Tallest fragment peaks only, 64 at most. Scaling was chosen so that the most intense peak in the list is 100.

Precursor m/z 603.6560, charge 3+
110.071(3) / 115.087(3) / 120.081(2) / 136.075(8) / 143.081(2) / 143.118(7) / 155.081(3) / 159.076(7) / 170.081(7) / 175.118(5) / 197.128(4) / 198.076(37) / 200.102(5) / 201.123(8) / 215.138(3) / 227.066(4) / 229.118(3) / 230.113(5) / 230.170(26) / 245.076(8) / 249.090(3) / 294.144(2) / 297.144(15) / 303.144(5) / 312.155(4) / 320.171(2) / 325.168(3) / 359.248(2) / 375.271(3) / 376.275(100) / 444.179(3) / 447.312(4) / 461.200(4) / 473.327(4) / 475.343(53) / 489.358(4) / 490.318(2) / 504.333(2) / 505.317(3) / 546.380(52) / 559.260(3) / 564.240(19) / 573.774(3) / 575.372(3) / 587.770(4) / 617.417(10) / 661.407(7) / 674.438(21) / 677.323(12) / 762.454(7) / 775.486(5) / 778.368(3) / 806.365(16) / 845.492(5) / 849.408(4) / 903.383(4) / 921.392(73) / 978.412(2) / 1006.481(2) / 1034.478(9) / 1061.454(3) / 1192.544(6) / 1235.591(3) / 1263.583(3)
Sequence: YREDIEDLTGAAVK[TMT6plex]
Probability: 0.99
Bonds covered: 11 of 13; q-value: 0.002; Protein: Dynein gamma chain, flagellar outer arm (ODA2, Q39575); Residues: 1367-1380; Neutral mass: 1807.946 Da
Peaks accounted for: 376.28 [y1] | 475.34 [y2] | 546.38 [y3] | 617.42 [y4] | 674.44 [y5] | 775.49 [y6] | 320.17 [b2] | 564.24 [b4] | 677.32 [b5] | 806.37 [b6] | 921.39 [b7] | 461.20 [b7²⁺] | 1034.48 [b8] | 1192.54 [b10] | 1263.58 [b11] | 359.25 [y1-NH3] | 303.14 [b2-NH3] | 903.38 [b7-H2O] | 559.26 [b9-H2O²⁺] | 587.77 [b10-H2O²⁺] | 778.37 [a6] | 1006.48 [a8] | 1235.59 [a11] | 115.09 [int AA-CO] | 143.08 [int AA] | 159.08 [int TG] | 197.13 [int LT-H2O] | 200.10 [int GAA] | 201.12 [int DI-CO] | 215.14 [int LT] | 227.07 [int ED-H2O] | 229.12 [int DI] | 230.11 [int TGA] | 245.08 [int ED] | 136.08 [imm(Y)] | 230.17 [intact tag]

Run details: Taxonomy: Chlamydomonas reinhardtii. Digestion of the proteins employed trypsin. Frag. method: HCD.